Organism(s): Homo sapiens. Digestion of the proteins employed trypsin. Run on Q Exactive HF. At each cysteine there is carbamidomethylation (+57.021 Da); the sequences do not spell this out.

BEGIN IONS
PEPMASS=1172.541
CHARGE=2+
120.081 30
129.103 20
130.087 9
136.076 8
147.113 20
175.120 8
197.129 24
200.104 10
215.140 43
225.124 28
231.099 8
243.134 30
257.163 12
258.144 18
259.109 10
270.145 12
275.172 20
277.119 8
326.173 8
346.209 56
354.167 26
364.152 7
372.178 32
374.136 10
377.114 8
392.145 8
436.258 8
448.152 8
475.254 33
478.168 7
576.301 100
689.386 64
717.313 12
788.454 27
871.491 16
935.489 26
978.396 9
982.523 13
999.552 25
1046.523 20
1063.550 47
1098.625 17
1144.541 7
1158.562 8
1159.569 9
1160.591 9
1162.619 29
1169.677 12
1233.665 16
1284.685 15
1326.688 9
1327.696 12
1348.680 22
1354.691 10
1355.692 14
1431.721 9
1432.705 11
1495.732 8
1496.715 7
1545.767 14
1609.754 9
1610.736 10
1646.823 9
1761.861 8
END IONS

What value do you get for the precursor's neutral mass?
Neutral mass = 2 × (m/z − 1.00728) = 2343.067 Da.

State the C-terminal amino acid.
Lysine (K).

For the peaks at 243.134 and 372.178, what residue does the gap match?
Here the gap is 129.044, a match for glutamate (E) with its residue mass of 129.043.

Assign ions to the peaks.
120.081 -> imm(F) | 129.103 -> y1-H2O | 130.087 -> y1-NH3 | 147.113 -> y1 | 200.104 -> int AQ | 215.140 -> a2 | 225.124 -> b2-H2O | 231.099 -> int TE | 243.134 -> b2 | 257.163 -> y2-H2O | 258.144 -> y2-NH3 | 259.109 -> int EF-H2O | 275.172 -> y2 | 277.119 -> int EF | 346.209 -> y3 | 354.167 -> b3-H2O | 364.152 -> int FDT | 372.178 -> b3 | 374.136 -> int EFD-H2O | 377.114 -> int NM(ox)D | 392.145 -> int EFD | 448.152 -> int NM(ox)DA | 475.254 -> y4 | 576.301 -> y5 | 689.386 -> y6 | 717.313 -> b6-H2O | 788.454 -> y7 | 871.491 -> y8-CH4SO | 935.489 -> y8 | 978.396 -> b8-H2O | 999.552 -> y9-CH4SO | 1046.523 -> y9-NH3 | 1063.550 -> y9 | 1098.625 -> y10-CH4SO | 1162.619 -> y10 | 1233.665 -> y11 | 1284.685 -> y12-CH4SO | 1348.680 -> y12 | 1431.721 -> y13-CH4SO | 1495.732 -> y13 | 1545.767 -> y14-CH4SO | 1609.754 -> y14

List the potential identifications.
1) ELEFDTNM(ox)DAVQM(ox)VITEAQK - 99%

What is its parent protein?
Laminin subunit gamma-2 (LAMC2, Q13753), residues 1064 to 1083.